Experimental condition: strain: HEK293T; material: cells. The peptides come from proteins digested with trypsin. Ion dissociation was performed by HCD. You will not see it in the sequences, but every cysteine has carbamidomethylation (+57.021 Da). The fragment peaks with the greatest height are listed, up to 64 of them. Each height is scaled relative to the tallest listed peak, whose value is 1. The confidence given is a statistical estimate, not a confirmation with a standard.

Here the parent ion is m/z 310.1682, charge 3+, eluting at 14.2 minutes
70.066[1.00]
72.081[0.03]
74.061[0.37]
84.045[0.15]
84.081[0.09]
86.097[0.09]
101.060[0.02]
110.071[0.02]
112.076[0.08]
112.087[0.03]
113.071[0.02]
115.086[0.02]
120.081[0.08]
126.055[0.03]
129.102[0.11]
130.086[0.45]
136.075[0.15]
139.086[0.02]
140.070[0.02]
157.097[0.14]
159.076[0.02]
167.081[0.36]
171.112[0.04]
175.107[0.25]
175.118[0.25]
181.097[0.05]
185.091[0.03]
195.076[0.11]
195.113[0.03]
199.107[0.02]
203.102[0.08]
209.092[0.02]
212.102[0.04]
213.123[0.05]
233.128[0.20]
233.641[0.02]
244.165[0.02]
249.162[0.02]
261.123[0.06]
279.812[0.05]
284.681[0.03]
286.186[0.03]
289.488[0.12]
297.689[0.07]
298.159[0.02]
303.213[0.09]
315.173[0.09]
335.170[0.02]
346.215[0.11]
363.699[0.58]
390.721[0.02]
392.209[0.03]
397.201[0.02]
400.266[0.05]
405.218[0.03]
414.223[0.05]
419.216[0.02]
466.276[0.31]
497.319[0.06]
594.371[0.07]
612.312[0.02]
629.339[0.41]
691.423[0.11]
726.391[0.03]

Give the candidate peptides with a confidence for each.
TTPYYKR
ID confidence: very high

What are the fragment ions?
{"immonium P": 70.066, "y5²⁺": 363.699, "y4": 629.339, "a1": 74.061, "y3": 466.276, "a2": 175.107, "y1": 175.118, "internal PY-CO": 233.128, "immonium Y": 136.075, "y2": 303.213, "y4²⁺": 315.173, "immonium K-NH3": 84.081, "b2": 203.102, "internal PY": 261.123, "y6²⁺": 414.223, "internal TP-H2O": 181.097, "internal TP-CO": 171.112, "y6-H2O²⁺": 405.218, "y5": 726.391, "y2-NH3": 286.186, "immonium R-NH3": 112.087, "b2-H2O": 185.091, "y4-NH3": 612.312, "internal TP": 199.107, "y3²⁺": 233.641}